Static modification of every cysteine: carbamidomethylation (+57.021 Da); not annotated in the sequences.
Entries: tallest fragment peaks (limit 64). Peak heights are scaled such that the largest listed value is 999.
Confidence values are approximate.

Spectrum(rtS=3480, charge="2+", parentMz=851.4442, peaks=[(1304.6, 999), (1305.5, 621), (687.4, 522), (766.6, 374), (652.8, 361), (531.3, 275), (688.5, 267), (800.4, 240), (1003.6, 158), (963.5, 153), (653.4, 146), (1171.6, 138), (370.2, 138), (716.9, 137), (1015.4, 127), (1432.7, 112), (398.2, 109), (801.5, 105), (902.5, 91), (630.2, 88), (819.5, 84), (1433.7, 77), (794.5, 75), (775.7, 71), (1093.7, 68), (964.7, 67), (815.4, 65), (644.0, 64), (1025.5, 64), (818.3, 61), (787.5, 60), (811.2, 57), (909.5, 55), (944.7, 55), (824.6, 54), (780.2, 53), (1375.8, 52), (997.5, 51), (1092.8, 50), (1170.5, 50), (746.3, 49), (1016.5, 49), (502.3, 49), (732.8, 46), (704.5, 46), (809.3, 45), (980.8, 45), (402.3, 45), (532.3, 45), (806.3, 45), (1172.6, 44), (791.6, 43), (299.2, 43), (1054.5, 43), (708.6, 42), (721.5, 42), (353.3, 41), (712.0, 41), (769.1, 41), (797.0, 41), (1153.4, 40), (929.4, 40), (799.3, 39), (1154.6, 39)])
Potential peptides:
1. GIVGAPDEYLGVENLR [0.99]
Modifications: none
Elemental formula: C75H120N20O25
Mass error: +0.3 ppm
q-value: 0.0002
Species: Trypanosoma cruzi
Neutral mass: 1700.874 Da
Residues whose order the peaks leave open: G1-I2, P6-E8, N14-R16
Peak annotations:
299.2  a4
370.2  a5
398.2  b5
402.3  y3
531.3  y4
532.3  y4+i
630.2  y5
652.8  y11^2
687.4  y6
716.9  y13^2
766.6  y14^2
800.4  y7
801.5  y7+i
902.5  b9
963.5  y8
964.7  y8+i
997.5  b10-H2O
1015.4  b10
1016.5  b10+i
1054.5  b11-H2O
1171.6  b12
1172.6  b12+i
1304.6  y11
1305.5  y11+i
1375.8  y12
1432.7  y13
1433.7  y13+i

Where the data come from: This sample is of Trypanosoma cruzi Dm28c origin. Sample details: strain: Dm28c; genotype: wild type. The protease here was trypsin. Tandem mass spectra were obtained on LTQ Orbitrap XL ETD. Fragments were measured at unit resolution, so match them within 0.5 m/z.